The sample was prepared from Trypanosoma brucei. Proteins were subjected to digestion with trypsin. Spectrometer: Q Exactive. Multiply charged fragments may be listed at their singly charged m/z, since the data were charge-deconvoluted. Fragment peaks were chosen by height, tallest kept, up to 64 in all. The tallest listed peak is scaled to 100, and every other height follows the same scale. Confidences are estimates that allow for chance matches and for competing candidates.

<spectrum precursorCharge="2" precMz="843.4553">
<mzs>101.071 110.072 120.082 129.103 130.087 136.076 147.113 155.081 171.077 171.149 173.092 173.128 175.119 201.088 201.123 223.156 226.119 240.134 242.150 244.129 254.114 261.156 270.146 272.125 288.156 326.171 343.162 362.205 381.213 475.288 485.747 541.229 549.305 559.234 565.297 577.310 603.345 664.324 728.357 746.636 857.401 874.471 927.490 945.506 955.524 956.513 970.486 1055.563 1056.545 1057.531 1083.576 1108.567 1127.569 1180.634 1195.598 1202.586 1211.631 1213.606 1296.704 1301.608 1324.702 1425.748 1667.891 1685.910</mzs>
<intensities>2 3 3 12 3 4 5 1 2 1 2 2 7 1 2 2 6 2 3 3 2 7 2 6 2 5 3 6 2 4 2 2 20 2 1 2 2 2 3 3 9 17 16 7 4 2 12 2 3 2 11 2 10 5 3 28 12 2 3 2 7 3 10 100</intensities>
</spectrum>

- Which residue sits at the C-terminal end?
  K, that is, lysine.

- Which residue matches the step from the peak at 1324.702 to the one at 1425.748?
  A difference of 101.046 is observed; it matches threonine (T), residue mass 101.048.

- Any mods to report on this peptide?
  No, there is none to report.

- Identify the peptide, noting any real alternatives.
  LREAEEEIIQLTNK (99%)

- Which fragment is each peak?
  101.071,imm(Q)
129.103,y1-H2O
130.087,y1-NH3
147.113,y1
244.129,y2-NH3
261.156,y2
362.205,y3
475.288,y4
485.747,b8²⁺
603.345,y5
728.357,b6
857.401,b7
970.486,b8
1083.576,b9
1211.631,b10
1324.702,b11
1425.748,b12
1685.910,parent